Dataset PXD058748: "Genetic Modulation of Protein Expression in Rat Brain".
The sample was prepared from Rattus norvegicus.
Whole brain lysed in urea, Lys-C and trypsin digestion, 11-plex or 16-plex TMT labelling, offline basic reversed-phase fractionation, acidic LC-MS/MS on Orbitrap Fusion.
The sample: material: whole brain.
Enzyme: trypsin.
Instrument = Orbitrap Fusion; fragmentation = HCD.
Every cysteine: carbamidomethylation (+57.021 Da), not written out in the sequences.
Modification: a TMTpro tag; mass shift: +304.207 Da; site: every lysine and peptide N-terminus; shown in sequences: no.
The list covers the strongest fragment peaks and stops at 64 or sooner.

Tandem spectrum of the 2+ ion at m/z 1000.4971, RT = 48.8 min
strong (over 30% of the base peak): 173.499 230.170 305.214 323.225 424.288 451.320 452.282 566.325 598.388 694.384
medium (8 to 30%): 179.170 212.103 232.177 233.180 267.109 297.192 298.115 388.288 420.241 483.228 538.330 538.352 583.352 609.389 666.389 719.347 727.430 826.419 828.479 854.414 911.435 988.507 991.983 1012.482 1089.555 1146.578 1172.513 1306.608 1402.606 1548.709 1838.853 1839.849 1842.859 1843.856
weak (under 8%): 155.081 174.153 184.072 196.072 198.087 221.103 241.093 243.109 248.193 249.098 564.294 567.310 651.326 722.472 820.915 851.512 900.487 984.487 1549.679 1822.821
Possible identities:
1. FNQCGTCTEFK - 99%
Modifications: only the fixed ones
Formula: C74[13C]14H136N18[15N]4O26S2
Calculated monoisotopic mass: 1998.9789 Da
Matched intensity: 56%
Bonds covered: 10 of 10
Matched peaks:
ion	m/z
int(NQ)	243.109
cleaved tag	305.214
a(1)	424.288
y(1)	451.320
b(1)	452.282
a(2)	538.330
b(2)	566.325
y(2)	598.388
a(3)	666.389
b(3)	694.384
y(3)	727.430
a(4)	826.419
y(4)	828.479
b(4)	854.414
b(5)	911.435
a(6)	984.487
y(5)	988.507
parent-17^2+	991.983
b(6)	1012.482
y(6)	1089.555
y(7)	1146.578
b(7)	1172.513
y(8)	1306.608
b(9)	1402.606
y(10)	1548.709
b(10)	1549.679